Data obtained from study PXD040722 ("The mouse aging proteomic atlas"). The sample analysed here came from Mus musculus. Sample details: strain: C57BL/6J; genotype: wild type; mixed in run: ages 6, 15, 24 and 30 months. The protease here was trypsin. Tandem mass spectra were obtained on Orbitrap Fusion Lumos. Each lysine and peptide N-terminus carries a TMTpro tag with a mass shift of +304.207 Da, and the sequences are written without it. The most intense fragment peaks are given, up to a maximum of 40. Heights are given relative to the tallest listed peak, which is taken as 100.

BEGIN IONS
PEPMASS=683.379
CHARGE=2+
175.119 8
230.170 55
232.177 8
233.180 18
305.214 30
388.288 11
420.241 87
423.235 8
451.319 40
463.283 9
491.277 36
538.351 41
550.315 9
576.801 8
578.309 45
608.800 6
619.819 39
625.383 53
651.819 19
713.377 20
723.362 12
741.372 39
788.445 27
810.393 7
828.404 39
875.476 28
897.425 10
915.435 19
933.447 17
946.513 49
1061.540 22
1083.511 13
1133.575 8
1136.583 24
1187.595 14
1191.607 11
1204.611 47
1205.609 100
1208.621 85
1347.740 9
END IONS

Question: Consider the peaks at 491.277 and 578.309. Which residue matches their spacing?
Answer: Delta = 87.032; match: serine (S) (residue mass 87.032).

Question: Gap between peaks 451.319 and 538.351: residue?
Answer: Spacing 87.032 -> serine (S), residue mass 87.032.

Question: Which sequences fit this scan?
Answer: DASYSSK - 99%

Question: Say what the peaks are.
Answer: 305.214 cleaved tag, 420.241 b1, 451.319 y1, 463.283 a2, 491.277 b2, 538.351 y2, 550.315 a3, 578.309 b3, 625.383 y3, 713.377 a4, 723.362 b4-H2O, 741.372 b4, 788.445 y4, 810.393 b5-H2O, 828.404 b5, 875.476 y5, 897.425 b6-H2O, 915.435 b6, 946.513 y6

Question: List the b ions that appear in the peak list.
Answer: b1, b2, b3, b4, b5 and b6.

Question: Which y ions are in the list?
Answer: y1, y2, y3, y4, y5 and y6.

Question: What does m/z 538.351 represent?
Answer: Ion y2 is the peak at m/z 538.351: the last 2 residues (SK), charge 1+.